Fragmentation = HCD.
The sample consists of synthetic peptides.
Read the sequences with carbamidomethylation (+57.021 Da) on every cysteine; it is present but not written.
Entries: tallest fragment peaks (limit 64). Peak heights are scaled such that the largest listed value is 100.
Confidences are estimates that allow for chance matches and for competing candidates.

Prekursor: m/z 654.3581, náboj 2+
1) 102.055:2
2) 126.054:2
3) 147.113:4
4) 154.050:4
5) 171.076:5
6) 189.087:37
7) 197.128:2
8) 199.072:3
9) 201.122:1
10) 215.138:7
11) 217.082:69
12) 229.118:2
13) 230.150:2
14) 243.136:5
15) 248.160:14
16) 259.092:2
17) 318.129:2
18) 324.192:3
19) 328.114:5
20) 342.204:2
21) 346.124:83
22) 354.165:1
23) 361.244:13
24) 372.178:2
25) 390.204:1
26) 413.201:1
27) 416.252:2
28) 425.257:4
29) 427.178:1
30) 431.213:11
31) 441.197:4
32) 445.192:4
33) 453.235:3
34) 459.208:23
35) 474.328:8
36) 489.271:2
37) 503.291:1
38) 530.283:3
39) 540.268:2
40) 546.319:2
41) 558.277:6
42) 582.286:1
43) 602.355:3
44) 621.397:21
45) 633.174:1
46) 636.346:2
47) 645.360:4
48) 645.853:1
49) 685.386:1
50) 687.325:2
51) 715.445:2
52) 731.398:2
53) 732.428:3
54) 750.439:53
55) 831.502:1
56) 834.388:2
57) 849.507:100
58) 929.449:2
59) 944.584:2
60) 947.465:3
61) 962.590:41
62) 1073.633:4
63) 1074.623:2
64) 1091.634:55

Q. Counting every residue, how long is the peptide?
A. 11 residues in total.

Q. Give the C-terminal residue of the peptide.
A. Lysine, i.e. K.

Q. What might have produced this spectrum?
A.
  SEEIVEFLLTK, 0.99

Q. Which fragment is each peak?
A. 849.51 (y7), 346.12 (b3), 217.08 (b2), 1091.63 (y9), 750.44 (y6), 962.59 (y8), 189.09 (a2), 459.21 (b4), 621.40 (y5), 248.16 (y2), 361.24 (y3), 431.21 (a4), 474.33 (y4), 215.14 (LT internal), 558.28 (b5), 243.14 (EI internal), 328.11 (b3-18), 1073.63 (y9-18), 147.11 (y1), 441.20 (b4-18), 425.26 (y7^2+), 732.43 (y6-18), 530.28 (a5), 947.47 (b8), 324.19 (EIV-18 internal), 199.07 (b2-18), 197.13 (LT-18 internal), 489.27 (IVEF internal), 229.12 (VE internal), 687.33 (b6), 834.39 (b7), 540.27 (b5-18), 546.32 (y9^2+), 372.18 (EEI internal), 259.09 (EE internal), 342.20 (EIV internal), 318.13 (a3), 102.06 (immonium E), 416.25 (y7-18^2+), 230.15 (y2-18), 944.58 (y8-18), 390.20 (EFL internal), 831.50 (y7-18), 354.17 (EEI-18 internal), 201.12 (VE-28 internal)